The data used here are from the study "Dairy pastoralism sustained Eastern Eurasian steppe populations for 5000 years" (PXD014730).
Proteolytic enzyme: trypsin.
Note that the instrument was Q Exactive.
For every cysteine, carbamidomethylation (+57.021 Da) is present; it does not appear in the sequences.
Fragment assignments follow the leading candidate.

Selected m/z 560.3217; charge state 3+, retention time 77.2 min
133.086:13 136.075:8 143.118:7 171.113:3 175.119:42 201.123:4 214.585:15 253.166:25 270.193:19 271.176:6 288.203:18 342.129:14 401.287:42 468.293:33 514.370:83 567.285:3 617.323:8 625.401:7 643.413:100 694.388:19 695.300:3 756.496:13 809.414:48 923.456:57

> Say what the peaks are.
ion	m/z
y1	175.119
b2-NH3	253.166
b2	270.193
y2-NH3	271.176
y2	288.203
int(PED)	342.129
y3	401.287
b4	468.293
y4	514.370
y5-H2O	625.401
y5	643.413
b6	694.388
y6	756.496
b7	809.414
b8	923.456

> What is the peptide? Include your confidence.
LRPTPEDNLEIILR
ID confidence: 0.99

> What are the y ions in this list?
y1, y2, y3, y4, y5 and y6.